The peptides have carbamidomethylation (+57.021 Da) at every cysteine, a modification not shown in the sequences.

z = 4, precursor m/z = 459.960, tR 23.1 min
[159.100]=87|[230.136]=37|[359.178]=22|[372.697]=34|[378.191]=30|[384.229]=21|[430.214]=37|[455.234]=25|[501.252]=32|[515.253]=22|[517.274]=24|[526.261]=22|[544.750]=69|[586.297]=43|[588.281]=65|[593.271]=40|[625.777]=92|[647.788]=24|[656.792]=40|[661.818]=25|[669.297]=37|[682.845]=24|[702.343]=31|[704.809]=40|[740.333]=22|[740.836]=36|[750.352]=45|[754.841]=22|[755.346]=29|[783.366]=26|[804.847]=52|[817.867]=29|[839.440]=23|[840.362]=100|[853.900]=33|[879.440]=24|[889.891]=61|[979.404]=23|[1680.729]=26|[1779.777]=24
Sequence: ADGPPASHDGGDRSAAEAR
Assignment confidence: 0.99
Alternatives: none in contention
Formula: C72H113N27O30 | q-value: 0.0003 | From protein: TBC1 domain family member 10B (Tbc1d10b, Q8BHL3) | Protein positions: 775-793 | Species: Mus musculus | Residues whose order the peaks leave open: A1-D2, G3-P4, S7-H8, D9-G11
Fragment annotation: 159.10 z(1); 230.14 z(2); 359.18 z(3); 372.70 z(7)^2; 430.21 z(4); 455.23 c(5); 501.25 z(5); 517.27 y(5); 526.26 c(6); 544.75 z(11)^2; 588.28 z(6); 625.78 c(13)^2; 656.79 z(13)^2; 669.30 c(14)^2; 704.81 c(15)^2; 740.33 c(16)^2; 740.84 z(15)^2; 750.35 c(8); 804.85 c(17)^2; 817.87 z(17)^2; 840.36 c(18)^2; 979.40 c(11)

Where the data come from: Sampled organism(s): Mus musculus. Proteolytic enzyme: trypsin. Spectra from LTQ Orbitrap Elite, fragmentation method ETD.